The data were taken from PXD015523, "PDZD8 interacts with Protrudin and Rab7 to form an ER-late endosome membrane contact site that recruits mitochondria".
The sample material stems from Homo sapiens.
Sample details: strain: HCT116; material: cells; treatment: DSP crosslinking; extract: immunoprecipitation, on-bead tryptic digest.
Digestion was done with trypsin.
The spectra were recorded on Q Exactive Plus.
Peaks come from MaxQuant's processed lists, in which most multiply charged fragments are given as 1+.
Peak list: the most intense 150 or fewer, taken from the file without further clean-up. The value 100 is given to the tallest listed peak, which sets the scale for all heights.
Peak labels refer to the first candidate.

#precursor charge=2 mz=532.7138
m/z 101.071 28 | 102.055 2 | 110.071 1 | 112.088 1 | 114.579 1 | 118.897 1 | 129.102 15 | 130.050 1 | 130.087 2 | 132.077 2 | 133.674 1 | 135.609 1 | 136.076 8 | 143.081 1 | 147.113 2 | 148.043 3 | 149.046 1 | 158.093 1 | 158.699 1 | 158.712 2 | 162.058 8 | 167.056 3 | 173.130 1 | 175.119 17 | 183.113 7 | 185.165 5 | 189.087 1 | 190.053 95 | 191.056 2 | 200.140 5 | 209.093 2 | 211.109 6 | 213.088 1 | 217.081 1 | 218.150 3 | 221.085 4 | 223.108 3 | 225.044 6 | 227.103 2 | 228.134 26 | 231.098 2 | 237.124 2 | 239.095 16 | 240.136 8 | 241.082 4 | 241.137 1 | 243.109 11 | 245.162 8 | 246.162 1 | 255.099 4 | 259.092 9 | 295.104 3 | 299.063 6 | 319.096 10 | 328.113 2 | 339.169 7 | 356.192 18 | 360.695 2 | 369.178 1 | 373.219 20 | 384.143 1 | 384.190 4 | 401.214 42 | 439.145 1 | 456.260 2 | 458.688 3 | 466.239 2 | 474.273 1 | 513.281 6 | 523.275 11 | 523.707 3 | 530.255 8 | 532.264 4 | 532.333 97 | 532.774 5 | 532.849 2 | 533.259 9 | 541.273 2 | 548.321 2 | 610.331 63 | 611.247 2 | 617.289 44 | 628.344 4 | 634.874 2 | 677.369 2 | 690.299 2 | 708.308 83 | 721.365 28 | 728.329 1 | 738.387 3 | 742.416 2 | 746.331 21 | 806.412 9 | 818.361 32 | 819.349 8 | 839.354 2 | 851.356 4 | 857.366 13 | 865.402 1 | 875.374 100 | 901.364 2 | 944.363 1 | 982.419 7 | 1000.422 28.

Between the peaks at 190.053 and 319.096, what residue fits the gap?
That is a gap of 129.043, so it matches glutamate (E) (residue mass 129.043).

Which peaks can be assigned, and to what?
175.12 y1 +R, 401.21 y3 +PE, 530.26 y4 +E, 617.29 y5 +S, 746.33 y6 +E, 875.37 y7 +E, 190.05 b1 +(+42.01)-M(+15.99), 319.10 b2 +E, 158.09 y1-NH3, 384.19 y3-NH3, 857.37 y7-H2O, 255.10 b2-CH4SO, 384.14 b3-CH4SO, 162.06 a1, 523.71 parent-H2O++, 102.06 E immonium, 112.09 R-NH3 immonium, 191.06 b1 13C

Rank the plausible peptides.
(+42.01)-M(+15.99)EESEPER
Assignment confidence: 0.99

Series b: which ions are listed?
b1 and b2.

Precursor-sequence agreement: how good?
Calculated m/z 532.7137 implies an error of +0.2 ppm.